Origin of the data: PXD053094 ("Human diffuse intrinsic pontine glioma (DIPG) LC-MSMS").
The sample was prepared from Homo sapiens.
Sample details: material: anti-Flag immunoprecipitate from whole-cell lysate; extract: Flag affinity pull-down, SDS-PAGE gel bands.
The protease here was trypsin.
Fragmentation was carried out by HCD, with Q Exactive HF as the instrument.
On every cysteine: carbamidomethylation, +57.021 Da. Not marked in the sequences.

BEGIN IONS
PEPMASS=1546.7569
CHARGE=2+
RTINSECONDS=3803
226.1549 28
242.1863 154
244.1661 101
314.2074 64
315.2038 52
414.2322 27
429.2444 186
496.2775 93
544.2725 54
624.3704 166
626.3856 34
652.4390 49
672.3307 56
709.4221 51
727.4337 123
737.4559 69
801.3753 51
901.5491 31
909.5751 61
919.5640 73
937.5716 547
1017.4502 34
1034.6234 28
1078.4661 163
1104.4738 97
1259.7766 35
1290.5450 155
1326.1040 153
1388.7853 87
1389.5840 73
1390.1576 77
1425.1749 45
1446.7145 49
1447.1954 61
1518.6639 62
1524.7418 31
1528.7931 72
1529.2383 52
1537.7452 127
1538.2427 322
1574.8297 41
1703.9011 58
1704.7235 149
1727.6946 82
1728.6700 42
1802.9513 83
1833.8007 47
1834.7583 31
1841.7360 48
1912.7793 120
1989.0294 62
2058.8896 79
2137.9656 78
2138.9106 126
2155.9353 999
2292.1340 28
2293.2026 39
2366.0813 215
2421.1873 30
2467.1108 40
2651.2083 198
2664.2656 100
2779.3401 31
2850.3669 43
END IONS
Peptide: SILKPSTPIPPQEGEEVGESSEEQDNAPK
Confidence in the match: 0.99
Precursor mass error: +5.1 ppm
Bonds covered: 19 of 28
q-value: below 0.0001
Protein match: Tight junction protein 2 (TJP2, Q9UDY2)
Residues: 1048-1076
Organism: Homo sapiens
Residues whose order the peaks leave open: S1-I2, P5-S6, P8-I9, P11-E13, G14-E15, G18-E19, S21-E22, P28-K29
Fragment matches:
226.1549	y2-H2O
242.1863	internal LK
244.1661	y2
314.2074	b3
315.2038	y3
414.2322	internal KPST
429.2444	y4
496.2775	internal PSTPI
544.2725	y5
626.3856	b6
672.3307	y6
709.4221	b7-H2O
727.4337	b7
801.3753	y7
909.5751	a9
919.5640	b9-H2O
937.5716	b9
1017.4502	y9
1034.6234	b10
1078.4661	y20^2
1104.4738	y10
1290.5450	y12
1326.1040	y25^2
1388.7853	b13
1390.1576	y26^2
1425.1749	b27^2
1446.7145	y27^2
1518.6639	y14
1537.7452	prec-H2O^2
1538.2427	prec-NH3^2
1574.8297	b15
1703.9011	b16
1704.7235	y16
1802.9513	b17
1989.0294	b19
2058.8896	y19
2138.9106	y20-NH3
2155.9353	y20
2292.1340	b22
2366.0813	y22
2421.1873	b23
2467.1108	y23
2651.2083	y25
2664.2656	b25
2779.3401	y26